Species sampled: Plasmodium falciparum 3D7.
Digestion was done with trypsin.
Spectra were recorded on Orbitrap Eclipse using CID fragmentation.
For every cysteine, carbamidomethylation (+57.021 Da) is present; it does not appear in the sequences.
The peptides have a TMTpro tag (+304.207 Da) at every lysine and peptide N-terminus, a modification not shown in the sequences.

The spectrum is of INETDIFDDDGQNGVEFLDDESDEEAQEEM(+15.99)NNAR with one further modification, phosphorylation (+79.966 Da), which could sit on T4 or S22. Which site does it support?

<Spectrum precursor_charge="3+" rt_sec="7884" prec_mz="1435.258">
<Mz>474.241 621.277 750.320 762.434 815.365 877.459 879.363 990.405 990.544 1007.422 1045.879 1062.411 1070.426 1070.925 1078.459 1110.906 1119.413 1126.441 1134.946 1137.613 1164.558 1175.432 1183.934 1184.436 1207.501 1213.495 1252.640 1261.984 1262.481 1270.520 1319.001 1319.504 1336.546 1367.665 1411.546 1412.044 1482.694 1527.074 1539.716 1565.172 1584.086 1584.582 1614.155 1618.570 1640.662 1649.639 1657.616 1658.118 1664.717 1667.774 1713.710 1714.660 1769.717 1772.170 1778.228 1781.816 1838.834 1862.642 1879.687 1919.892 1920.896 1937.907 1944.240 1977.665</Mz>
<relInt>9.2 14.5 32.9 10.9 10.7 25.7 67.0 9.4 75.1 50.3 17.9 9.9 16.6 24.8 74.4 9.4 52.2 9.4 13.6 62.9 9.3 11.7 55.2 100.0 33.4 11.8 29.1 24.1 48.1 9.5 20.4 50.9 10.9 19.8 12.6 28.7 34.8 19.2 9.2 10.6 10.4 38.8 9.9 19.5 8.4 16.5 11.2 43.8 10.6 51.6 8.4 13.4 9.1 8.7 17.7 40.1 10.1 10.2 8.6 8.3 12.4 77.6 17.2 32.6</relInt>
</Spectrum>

With the modification at S22, the peptide reads INETDIFDDDGQNGVEFLDDES(+79.97)DEEAQEEM(+15.99)NNAR. The ion evidence from b6 at 990.544, b7 at 1137.613 and b15 at 1937.907 matches a modified S22 and not a modification on T4.

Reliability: high
Ion assignments: 1184.436 y19++ isotope; 1937.907 b15; 990.544 b6; 1078.459 y9; 879.363 y7; 1137.613 b7; 1183.934 y19++; 1119.413 y18++; 1667.774 b12; 1319.504 y22++ isotope; 1007.422 y8; 1262.481 y21++ isotope; 1781.816 b13; 1482.694 b10; 1207.501 y10; 750.320 y6; 1977.665 y16; 1252.640 b8; 1412.044 y24++ isotope; 877.459 b5; 1070.925 y18-H3PO4++ isotope; 1261.984 y21++; 1319.001 y22++; 1367.665 b9; 1618.570 y13; 1045.879 y17++; 1070.426 y18-H3PO4++; 1649.639 y14-H3PO4; 621.277 y5; 1134.946 y19-H3PO4++; 1411.546 y24++; 1920.896 b15-NH3; 1175.432 y19-NH3++; 1657.616 y28++; 762.434 b4; 1336.546 y11; 815.365 y7-CH4SO; 1584.086 y27++; 1862.642 y15; 1838.834 b14; 1110.906 y18-NH3++; 474.241 y4; 1539.716 b11; 1879.687 y16-H3PO4; 1919.892 b15-H2O